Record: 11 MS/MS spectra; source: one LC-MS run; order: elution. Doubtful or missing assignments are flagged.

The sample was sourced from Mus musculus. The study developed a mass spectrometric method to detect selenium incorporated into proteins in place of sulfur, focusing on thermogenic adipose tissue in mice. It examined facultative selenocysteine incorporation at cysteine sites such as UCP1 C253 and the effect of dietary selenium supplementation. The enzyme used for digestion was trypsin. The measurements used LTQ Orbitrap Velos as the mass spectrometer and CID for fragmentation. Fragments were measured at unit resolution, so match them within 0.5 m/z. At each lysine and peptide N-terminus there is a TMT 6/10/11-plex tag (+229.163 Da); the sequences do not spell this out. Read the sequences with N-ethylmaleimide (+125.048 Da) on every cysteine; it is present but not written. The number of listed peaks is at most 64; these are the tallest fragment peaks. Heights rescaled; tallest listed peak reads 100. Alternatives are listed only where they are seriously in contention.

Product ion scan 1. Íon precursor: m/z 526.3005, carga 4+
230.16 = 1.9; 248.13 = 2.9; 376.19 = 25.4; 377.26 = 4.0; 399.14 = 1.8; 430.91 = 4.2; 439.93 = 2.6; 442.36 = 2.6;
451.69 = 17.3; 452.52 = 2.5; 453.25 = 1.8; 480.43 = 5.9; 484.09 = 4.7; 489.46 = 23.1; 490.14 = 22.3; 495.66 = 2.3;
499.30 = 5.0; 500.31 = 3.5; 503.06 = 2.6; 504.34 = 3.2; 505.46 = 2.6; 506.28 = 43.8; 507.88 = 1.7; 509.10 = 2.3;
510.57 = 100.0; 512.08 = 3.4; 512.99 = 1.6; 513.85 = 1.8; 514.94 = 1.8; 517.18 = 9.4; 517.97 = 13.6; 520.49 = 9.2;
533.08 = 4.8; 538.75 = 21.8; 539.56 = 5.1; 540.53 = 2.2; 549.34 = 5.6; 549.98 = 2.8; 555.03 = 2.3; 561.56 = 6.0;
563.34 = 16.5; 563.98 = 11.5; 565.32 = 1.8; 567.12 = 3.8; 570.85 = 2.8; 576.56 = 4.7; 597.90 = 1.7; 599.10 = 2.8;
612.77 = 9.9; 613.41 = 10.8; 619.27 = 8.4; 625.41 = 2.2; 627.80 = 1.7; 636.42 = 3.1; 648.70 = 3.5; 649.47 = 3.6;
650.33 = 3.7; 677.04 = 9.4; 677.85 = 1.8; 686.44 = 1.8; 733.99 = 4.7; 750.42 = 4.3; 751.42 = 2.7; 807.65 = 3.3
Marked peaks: {"376.19": "y1", "489.46": "y2", "636.42": "y3", "612.77": "y7²⁺", "733.99": "b10²⁺", "619.27": "y3-NH3", "563.34": "b3-H2O", "506.28": "y5²⁺ or b2-H2O"}
Candidate: FFGLLAGRFCM[+15.9949]LK, probability 75%; or other, probability 25%

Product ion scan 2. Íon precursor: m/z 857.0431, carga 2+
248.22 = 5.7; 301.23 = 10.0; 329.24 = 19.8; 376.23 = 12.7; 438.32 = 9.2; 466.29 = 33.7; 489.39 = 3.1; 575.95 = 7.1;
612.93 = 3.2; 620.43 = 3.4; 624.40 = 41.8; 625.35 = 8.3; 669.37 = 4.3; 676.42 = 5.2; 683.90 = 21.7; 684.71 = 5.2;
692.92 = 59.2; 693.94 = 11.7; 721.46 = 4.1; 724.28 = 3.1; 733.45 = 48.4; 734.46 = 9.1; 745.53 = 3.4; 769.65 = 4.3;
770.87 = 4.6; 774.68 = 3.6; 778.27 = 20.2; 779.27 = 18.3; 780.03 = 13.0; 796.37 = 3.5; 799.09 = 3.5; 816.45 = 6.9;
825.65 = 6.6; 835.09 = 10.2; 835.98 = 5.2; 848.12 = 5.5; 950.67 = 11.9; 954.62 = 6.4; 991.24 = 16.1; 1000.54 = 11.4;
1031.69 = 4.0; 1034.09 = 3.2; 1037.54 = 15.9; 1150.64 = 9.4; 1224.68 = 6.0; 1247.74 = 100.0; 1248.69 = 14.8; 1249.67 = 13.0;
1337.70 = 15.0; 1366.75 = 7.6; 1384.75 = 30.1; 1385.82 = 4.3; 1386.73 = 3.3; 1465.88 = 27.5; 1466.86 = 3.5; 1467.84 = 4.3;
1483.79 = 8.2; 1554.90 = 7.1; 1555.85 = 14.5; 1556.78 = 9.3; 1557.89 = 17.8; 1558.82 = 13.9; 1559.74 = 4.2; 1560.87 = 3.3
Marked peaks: {"376.23": "y1", "489.39": "y2", "620.43": "y3", "733.45": "y4", "1000.54": "y7", "1224.68": "b10", "1337.70": "b11", "669.37": "b11²⁺", "848.12": "precursor-H2O²⁺", "734.46": "y4 isotope"}
Candidate: GRGRGGLPLMIK, probability 70%; or other, probability 30%

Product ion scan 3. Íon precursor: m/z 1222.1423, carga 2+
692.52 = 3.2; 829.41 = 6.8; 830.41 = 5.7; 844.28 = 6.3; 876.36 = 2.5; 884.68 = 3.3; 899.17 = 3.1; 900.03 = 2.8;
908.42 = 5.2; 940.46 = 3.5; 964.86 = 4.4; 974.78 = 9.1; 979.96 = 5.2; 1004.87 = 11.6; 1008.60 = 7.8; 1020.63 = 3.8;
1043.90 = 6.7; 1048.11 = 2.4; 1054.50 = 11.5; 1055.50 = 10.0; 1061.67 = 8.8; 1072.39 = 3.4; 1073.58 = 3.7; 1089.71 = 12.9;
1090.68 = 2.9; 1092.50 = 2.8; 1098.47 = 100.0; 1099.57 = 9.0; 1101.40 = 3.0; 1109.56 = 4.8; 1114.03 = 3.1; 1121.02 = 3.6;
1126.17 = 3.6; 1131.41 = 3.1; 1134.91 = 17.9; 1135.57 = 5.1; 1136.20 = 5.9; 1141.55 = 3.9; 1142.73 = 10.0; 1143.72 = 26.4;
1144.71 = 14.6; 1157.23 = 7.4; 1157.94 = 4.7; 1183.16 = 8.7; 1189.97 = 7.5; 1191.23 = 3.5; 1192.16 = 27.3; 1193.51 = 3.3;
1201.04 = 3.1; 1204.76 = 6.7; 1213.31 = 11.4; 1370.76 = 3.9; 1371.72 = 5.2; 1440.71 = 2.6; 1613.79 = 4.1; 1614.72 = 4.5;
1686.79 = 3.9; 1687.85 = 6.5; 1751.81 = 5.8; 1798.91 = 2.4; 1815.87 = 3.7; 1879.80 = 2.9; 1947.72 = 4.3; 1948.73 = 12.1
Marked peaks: none
Candidate: unassigned

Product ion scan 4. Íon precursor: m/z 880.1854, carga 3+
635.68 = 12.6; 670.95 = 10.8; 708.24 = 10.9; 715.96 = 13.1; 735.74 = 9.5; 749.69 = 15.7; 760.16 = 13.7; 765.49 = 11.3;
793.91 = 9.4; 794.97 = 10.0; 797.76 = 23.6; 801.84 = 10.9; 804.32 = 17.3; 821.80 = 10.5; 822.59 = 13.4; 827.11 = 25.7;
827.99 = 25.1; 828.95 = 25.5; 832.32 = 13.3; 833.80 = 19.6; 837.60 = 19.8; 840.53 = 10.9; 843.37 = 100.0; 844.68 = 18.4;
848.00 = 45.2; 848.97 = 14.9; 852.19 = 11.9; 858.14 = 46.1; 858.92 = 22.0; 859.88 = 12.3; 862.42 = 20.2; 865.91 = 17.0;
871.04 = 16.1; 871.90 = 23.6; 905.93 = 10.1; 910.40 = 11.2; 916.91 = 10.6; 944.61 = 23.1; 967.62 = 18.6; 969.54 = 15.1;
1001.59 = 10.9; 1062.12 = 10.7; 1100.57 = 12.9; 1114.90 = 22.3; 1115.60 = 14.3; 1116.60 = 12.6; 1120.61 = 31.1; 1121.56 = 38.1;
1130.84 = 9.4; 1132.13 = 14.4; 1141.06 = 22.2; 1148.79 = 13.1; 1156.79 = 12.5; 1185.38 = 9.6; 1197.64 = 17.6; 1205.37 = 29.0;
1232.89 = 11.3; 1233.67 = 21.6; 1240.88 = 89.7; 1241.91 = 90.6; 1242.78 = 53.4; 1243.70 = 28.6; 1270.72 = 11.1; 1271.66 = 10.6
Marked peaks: none
Candidate: unknown

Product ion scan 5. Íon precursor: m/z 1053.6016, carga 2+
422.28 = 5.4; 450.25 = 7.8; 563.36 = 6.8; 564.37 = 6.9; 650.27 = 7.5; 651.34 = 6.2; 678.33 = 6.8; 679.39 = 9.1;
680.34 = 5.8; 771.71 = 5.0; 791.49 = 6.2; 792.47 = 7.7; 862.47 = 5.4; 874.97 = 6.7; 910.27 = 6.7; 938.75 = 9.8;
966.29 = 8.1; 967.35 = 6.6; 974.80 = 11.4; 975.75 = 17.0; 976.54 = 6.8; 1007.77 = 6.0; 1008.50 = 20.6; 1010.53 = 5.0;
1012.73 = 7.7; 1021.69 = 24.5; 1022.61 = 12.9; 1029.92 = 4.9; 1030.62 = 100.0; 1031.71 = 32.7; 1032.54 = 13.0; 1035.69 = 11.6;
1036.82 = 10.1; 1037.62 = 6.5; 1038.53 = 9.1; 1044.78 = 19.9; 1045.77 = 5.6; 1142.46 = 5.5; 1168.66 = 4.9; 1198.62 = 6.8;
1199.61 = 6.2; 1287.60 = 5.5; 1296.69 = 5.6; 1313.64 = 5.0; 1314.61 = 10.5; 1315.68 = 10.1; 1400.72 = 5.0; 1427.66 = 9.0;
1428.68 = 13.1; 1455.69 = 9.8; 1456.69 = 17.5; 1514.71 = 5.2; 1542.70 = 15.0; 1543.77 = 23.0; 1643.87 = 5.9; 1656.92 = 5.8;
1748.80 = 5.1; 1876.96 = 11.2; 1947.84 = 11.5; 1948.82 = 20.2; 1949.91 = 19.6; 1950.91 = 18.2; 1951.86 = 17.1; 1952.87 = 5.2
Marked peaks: none
Candidate: unassigned

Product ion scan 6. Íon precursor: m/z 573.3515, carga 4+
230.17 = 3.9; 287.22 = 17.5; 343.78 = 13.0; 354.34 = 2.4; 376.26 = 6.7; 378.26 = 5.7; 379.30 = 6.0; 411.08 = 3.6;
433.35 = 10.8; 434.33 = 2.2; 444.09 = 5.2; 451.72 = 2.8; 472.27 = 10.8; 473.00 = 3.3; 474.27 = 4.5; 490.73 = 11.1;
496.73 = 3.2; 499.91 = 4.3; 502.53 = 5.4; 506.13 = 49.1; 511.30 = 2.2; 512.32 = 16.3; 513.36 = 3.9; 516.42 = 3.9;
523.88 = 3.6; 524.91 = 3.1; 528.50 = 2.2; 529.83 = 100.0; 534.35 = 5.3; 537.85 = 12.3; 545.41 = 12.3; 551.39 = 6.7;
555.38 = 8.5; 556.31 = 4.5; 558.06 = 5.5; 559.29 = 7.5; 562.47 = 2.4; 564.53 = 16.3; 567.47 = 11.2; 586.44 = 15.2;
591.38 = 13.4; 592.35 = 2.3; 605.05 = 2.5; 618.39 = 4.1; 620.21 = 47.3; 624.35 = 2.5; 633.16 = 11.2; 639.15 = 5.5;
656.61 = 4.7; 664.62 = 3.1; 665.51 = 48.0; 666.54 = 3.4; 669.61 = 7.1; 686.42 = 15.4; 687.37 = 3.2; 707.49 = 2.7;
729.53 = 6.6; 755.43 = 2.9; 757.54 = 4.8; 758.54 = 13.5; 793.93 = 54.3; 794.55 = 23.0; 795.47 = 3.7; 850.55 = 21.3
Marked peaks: none
Candidate: no reliable match

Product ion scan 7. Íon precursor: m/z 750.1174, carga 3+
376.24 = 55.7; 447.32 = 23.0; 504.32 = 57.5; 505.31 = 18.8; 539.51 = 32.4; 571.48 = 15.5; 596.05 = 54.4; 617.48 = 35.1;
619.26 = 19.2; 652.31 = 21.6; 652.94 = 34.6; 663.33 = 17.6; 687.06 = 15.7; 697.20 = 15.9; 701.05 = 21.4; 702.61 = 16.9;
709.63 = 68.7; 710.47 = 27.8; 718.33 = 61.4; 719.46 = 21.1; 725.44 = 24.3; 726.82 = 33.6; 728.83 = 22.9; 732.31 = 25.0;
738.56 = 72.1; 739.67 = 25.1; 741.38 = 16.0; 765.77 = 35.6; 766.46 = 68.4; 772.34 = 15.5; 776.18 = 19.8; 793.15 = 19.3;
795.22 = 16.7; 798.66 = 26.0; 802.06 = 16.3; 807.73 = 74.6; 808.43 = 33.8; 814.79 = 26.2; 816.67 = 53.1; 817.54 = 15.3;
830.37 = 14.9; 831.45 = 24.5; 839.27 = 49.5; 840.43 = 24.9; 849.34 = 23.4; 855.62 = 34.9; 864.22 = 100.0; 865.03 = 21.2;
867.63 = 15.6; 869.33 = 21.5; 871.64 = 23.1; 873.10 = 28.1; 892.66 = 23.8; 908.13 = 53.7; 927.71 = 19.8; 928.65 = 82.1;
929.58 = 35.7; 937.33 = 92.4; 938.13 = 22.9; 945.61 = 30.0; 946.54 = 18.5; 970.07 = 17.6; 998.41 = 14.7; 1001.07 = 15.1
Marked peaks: {"376.24": "y1", "504.32": "y2", "617.48": "y3", "718.33": "y4", "831.45": "y5", "945.61": "y6", "447.32": "b5²⁺", "539.51": "b7²⁺", "596.05": "b8²⁺", "652.31": "b9²⁺", "709.63": "b10²⁺", "765.77": "b11²⁺", "816.67": "b12²⁺", "873.10": "b13²⁺", "937.33": "b14²⁺", "505.31": "y2 isotope", "719.46": "y4 isotope", "946.54": "y6 isotope"}
Candidate: AVQHCLALLNLTLQK, probability 95%
Molecular formula: C96[13C]8H176N24[15N]2O26S; Precursor error: +5.5 ppm; Bonds covered: 9 of 14

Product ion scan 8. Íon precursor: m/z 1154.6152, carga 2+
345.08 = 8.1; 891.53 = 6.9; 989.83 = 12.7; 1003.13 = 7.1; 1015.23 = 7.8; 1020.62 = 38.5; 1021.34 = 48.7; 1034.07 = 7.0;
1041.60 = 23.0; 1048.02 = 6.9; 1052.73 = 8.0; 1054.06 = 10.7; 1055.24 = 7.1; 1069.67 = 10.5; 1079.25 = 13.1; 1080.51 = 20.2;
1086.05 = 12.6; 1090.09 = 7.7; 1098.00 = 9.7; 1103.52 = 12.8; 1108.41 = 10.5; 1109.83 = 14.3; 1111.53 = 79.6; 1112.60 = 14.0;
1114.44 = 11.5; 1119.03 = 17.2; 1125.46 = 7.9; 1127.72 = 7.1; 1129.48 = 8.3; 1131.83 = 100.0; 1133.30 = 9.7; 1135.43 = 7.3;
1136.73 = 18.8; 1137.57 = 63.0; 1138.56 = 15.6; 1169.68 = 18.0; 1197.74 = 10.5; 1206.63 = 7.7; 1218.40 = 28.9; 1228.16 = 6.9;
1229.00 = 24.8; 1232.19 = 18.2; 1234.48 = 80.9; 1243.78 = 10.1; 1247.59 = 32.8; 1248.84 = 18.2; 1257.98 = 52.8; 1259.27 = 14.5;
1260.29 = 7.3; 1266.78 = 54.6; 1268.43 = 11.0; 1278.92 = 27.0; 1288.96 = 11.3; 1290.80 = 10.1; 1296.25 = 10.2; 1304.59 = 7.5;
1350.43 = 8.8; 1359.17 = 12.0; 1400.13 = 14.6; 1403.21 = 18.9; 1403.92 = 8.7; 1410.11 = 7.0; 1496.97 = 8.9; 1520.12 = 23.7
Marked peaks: none
Candidate: no peptide assigned

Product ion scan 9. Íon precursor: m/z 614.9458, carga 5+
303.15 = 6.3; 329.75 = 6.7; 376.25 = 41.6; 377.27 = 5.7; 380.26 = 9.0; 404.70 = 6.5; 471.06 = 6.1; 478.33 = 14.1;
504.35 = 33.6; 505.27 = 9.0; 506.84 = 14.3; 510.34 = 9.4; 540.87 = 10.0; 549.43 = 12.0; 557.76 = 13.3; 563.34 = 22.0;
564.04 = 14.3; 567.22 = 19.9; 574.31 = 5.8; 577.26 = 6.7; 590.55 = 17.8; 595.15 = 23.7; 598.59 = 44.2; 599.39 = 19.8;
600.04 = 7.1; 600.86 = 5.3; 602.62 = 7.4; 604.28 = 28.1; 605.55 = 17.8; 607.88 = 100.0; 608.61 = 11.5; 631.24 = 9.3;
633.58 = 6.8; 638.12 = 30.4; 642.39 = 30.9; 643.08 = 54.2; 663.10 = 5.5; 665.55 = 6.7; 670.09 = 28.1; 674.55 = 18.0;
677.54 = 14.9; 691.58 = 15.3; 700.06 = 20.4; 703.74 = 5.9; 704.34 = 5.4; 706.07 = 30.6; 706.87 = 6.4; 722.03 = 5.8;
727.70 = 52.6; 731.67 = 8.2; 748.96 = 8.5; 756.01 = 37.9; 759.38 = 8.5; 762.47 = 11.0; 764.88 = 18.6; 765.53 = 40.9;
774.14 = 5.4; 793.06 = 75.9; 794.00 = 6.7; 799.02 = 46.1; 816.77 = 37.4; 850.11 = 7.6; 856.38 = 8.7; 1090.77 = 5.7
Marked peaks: none
Candidate: unassigned

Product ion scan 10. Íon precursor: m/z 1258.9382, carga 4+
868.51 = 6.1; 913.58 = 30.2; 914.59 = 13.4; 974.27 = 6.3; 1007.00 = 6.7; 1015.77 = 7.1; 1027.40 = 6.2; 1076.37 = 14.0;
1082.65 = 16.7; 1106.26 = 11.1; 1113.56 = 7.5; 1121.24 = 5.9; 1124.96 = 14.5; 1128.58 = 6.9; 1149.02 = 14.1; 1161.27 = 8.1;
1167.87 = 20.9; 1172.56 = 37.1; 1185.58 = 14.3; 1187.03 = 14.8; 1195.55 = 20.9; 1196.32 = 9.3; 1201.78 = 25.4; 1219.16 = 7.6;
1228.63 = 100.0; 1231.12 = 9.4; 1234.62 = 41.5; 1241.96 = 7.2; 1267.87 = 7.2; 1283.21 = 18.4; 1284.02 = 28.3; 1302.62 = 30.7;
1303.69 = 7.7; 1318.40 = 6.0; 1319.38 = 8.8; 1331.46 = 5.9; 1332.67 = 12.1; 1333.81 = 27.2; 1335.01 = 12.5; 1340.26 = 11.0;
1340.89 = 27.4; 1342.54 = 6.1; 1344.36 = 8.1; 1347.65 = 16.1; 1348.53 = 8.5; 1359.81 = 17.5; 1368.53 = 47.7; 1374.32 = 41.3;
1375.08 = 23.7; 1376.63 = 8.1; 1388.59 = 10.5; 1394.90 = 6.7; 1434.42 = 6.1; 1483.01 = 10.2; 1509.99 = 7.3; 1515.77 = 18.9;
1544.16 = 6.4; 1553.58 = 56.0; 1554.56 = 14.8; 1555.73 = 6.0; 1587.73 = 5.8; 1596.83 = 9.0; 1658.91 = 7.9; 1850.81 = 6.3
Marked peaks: none
Candidate: unidentified

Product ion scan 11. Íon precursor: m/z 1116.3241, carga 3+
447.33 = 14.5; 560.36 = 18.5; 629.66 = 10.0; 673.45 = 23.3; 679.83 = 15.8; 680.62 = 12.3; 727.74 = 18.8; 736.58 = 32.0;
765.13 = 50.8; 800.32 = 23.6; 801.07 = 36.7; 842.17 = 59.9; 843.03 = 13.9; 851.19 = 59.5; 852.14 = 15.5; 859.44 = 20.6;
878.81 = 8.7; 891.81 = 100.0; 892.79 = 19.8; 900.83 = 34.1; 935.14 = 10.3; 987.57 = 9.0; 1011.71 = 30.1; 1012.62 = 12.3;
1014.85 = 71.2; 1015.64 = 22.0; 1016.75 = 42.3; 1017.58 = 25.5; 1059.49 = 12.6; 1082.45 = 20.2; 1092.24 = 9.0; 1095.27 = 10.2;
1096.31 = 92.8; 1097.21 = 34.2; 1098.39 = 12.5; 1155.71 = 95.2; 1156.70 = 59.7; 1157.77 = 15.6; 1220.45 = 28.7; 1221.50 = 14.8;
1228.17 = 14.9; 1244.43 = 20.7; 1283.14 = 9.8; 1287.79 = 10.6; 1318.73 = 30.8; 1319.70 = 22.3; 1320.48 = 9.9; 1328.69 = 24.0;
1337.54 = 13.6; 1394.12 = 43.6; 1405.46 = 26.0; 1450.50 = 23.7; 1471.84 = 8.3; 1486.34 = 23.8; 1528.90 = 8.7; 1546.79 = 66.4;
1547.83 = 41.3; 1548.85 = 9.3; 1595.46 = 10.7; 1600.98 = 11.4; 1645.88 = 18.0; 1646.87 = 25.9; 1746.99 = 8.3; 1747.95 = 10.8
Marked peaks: none
Candidate: unknown